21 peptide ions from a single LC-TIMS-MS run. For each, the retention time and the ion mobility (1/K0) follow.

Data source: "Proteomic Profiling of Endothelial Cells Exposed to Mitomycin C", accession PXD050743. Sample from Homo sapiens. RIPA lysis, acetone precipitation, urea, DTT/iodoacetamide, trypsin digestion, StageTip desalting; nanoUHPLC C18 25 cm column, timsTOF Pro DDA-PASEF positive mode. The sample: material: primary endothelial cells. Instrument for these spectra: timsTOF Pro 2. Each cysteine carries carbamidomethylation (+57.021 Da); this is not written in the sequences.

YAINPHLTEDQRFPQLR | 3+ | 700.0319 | 33.0 min | 0.945
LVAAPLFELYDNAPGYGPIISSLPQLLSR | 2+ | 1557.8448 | 64.0 min | 1.490
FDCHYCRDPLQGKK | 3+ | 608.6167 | 12.1 min | 0.842
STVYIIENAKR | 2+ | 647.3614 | 18.0 min | 0.981
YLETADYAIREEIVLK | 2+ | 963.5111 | 42.4 min | 1.257
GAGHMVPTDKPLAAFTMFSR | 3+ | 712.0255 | 46.3 min | 0.999
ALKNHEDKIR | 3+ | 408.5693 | 5.5 min | 0.763
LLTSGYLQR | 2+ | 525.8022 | 23.4 min | 0.875
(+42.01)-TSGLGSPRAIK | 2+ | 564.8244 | 13.5 min | 0.943
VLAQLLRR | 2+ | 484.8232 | 21.8 min | 0.853
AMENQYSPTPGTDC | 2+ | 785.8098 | 15.8 min | 1.020
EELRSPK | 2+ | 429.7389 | 6.6 min | 0.810
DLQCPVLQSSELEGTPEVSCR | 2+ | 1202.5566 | 38.6 min | 1.256
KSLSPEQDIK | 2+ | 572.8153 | 10.3 min | 0.921
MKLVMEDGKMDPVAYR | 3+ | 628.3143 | 29.8 min | 0.906
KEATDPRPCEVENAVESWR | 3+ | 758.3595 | 28.8 min | 0.937
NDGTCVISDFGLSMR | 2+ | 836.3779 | 47.2 min | 1.079
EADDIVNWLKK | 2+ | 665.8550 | 38.4 min | 0.985
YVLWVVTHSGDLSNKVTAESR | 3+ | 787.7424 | 39.5 min | 0.991
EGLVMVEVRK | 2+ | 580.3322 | 22.7 min | 0.917
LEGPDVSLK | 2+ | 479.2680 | 22.1 min | 0.820